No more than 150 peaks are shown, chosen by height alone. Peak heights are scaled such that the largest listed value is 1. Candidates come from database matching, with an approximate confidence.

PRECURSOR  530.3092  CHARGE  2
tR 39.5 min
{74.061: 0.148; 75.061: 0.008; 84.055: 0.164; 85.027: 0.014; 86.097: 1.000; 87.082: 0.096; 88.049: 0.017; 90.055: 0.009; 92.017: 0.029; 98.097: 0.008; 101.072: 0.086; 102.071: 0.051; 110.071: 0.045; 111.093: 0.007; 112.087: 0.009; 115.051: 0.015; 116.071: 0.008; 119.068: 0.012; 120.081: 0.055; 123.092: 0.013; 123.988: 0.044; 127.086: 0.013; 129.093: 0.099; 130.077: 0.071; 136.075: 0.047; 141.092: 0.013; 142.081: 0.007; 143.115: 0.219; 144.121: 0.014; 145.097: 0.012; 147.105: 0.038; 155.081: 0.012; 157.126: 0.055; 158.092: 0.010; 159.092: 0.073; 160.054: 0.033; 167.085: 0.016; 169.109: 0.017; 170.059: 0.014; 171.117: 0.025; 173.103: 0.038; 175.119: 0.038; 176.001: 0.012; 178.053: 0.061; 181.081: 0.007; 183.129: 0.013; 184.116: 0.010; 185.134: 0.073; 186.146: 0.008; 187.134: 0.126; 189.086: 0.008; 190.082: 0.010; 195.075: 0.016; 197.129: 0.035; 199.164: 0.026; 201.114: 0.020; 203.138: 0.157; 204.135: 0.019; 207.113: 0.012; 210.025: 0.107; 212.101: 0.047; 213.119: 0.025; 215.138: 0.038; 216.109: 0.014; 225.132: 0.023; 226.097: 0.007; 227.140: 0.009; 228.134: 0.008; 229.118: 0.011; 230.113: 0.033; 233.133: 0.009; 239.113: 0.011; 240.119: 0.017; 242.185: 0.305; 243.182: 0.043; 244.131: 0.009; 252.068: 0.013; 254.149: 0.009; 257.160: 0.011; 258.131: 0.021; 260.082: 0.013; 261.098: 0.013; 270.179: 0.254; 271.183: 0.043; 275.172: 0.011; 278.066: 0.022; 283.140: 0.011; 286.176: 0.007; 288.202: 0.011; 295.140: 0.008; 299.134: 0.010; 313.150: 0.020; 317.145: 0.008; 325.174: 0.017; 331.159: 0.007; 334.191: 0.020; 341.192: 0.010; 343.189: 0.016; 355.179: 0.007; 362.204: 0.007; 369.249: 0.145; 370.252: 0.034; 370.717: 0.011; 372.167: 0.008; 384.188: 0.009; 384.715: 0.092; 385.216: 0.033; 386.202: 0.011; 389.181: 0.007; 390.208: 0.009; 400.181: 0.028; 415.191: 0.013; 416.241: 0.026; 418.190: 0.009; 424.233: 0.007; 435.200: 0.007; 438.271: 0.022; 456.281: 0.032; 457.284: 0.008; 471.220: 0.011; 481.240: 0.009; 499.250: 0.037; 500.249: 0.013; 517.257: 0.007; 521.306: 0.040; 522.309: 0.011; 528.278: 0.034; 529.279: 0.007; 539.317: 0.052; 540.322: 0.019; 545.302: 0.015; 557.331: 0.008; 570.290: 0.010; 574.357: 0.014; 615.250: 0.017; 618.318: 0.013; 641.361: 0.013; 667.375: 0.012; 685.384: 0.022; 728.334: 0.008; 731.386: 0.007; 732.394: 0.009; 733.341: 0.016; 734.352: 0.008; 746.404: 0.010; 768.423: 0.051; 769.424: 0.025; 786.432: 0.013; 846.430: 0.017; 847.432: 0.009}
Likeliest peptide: (+57.02)-LVVSTQTALA, 75%
Measured neutral mass: 1058.604 Da
Fragment matches:
- y1, 90.055
- y2, 203.138
- b2, 270.179
- b3, 369.249
- b4, 456.281
- b5, 557.331
- b6, 685.384
- b7, 786.432
- b4-H2O, 438.271
- b5-H2O, 539.317
- b6-H2O, 667.375
- b7-H2O, 768.423
- a1, 143.115
- a2, 242.185
- internal-ST, 189.086
- internal-TQ-H2O, 212.101
- internal-TQ, 230.113
- internal-VVS, 286.176
- internal-STQ-H2O, 299.134
- internal-TQT-H2O, 313.150
- internal-STQ, 317.145
- internal-TQT, 331.159
- internal-STQT, 418.190
- immonium L/I, 86.097
- b2 isotope, 271.183
- b3 isotope, 370.252
- b4 isotope, 457.284
- b5-H2O isotope, 540.322
- b7-H2O isotope, 769.424

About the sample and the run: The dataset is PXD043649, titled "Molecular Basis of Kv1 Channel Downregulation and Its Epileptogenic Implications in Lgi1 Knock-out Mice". The biological material was derived from Mus musculus. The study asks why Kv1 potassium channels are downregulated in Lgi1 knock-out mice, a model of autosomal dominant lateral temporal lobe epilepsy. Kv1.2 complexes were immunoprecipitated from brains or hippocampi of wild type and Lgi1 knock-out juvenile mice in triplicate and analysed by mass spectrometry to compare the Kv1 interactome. Sample details: extract: anti-Kv1.2 immunoprecipitate (CHAPS-solubilised). The digest was prepared with trypsin. Measurements were performed with Q Exactive as the instrument.